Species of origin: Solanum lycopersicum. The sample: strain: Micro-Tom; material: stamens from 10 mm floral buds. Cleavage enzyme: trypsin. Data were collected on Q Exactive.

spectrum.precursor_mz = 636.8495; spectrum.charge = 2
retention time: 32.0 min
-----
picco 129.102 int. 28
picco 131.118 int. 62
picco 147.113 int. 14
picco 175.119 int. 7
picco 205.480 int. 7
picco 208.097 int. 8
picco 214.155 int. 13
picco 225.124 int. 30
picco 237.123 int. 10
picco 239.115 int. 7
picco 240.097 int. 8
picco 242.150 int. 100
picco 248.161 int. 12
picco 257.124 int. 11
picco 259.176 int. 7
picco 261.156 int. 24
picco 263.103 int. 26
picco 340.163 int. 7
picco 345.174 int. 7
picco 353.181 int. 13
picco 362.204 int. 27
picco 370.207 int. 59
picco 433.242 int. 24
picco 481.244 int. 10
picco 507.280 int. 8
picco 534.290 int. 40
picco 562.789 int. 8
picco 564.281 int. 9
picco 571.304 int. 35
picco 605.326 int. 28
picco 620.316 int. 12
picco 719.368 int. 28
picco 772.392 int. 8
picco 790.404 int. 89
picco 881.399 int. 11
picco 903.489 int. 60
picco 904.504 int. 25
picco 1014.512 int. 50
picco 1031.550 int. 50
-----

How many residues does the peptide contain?
A total of 12 residues.

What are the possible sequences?
IQQLANATANTK
Posterior probability: 99%

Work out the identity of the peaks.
{"129.10": "y1-H2O", "147.11": "y1", "214.16": "a2", "225.12": "b2-NH3", "242.15": "b2", "248.16": "y2", "257.12": "internal QQ", "345.17": "y3-NH3", "353.18": "b3-NH3", "362.20": "y3", "370.21": "b3", "433.24": "y4", "534.29": "y5", "571.30": "y11-H2O++", "605.33": "y6", "719.37": "y7", "772.39": "y8-H2O", "790.40": "y8", "903.49": "y9", "1031.55": "y10"}

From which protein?
AAA+ ATPase domain-containing protein (A0A3Q7FN40), residues 375 to 386.